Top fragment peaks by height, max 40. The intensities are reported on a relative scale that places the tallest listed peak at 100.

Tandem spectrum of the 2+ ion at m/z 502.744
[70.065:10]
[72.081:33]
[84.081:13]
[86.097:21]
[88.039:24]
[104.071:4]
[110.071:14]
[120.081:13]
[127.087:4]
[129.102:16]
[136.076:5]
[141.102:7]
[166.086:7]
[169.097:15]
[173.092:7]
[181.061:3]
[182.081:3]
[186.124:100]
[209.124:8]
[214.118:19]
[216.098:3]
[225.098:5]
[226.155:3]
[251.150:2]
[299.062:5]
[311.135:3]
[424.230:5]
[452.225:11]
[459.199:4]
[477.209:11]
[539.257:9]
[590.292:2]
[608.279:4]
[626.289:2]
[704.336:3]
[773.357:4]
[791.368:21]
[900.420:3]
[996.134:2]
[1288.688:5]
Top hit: NVSNIHSSF
Match confidence: near certain
PTMs: none
Elemental formula: C43H65N13O15
Calculated monoisotopic mass: 1003.4723 Da
Matched intensity: 62%
Bond coverage: 5 of 8
From protein: Ankyrin repeat domain-containing protein 12 (ANKRD12, Q6UB98)
Protein positions: 1361-1369
Precursor neutral mass: 1003.473 Da
Ions assigned: imm(V) 72.081 | imm(L/I) 86.097 | imm(H) 110.071 | imm(F) 120.081 | y1 166.086 | a2 186.124 | b2 214.118 | internal HS 225.098 | internal IH 251.150 | internal SNIH 452.225 | y4-H2O 459.199 | y4 477.209 | y5 590.292 | y6 704.336 | y7-H2O 773.357 | y7 791.368

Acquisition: The study covers Homo sapiens and Human immunodeficiency virus 1. Sample conditions: strain: CD4.221-C*12:02; material: B lymphoblastoid cells; treatment: HIV-1 NL4-3 PolV472A infection; genotype: virus Pol V472A mutant; time: 3 days post infection; extract: HLA class I peptides (W6/32 immunoprecipitation); fraction: odd fraction pool. No digest: the peptides were measured without adding a protease. Acquisition was done on Q Exactive HF.